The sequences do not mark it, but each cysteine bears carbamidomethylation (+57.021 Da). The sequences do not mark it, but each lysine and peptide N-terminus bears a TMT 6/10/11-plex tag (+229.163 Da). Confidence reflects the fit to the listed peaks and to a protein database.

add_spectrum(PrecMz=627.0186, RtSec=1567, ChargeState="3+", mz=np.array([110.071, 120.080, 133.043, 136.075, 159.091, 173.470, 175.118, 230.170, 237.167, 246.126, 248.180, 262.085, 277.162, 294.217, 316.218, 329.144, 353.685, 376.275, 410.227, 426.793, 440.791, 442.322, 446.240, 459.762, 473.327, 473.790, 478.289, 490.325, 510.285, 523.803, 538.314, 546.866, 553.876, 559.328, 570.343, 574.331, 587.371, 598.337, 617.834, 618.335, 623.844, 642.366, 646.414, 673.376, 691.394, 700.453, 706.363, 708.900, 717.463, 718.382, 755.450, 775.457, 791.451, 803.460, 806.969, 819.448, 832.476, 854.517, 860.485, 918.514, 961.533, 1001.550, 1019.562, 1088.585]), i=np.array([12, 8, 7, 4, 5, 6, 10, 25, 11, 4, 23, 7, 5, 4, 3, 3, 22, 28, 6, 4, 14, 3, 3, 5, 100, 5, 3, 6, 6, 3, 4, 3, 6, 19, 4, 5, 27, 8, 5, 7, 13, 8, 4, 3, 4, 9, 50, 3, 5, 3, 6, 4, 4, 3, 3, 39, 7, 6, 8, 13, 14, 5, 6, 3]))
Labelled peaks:
y1 +K 376.275
y2 +P 473.327
y2^2+ 237.167
y3 +N 587.371
y4 +L 700.453
y5 +C 860.485
y6 +T 961.533
b2 +ES 446.240
b3 +L 559.328
b4 +M[Oxidation] 706.363
b5 +L 819.448
b6 +V 918.514
b7 +T 1019.562
y3-NH3 570.343
b4-CH4SO 642.366
b5-CH4SO 755.450
b6-CH4SO 854.517
b7-H2O 1001.550
a5 791.451
int TC 262.085
immonium C(cam) 133.043
tag ion 230.170
Assignment: ESLM[Oxidation]LVTCLNPK (99%)
Molecular formula: C76[13C]8H145N17[15N]2O24S2
Calculated mass: 1878.0360 Da
Matched intensity: 61%
Source protein: fumarate hydratase (CTHT_0012530, G0S168)
Observed mass: 1878.034 Da
Order taken from the database: E1-S2

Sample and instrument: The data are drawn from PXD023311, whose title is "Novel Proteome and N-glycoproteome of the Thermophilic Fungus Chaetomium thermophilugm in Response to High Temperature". The sample comes from Thermochaetoides thermophila. The study asks how the thermophilic fungus Chaetomium thermophilum adapts to high temperature. Mycelia grown for 3 days at the minimum, optimum and maximum growth temperatures (30, 50 and 55 °C) were compared by TMT-labelled quantitative proteomics and HILIC-enriched N-glycoproteomics. Recorded for this sample: strain: CGMCC 3.17990; material: mycelium; medium: CCM medium; time: 3 days growth; temperature: 30, 50 and 55 °C mixed in one TMT set; fraction: 18. The digest was prepared with trypsin. The instrument in this experiment was Q Exactive Plus; ions were fragmented by HCD.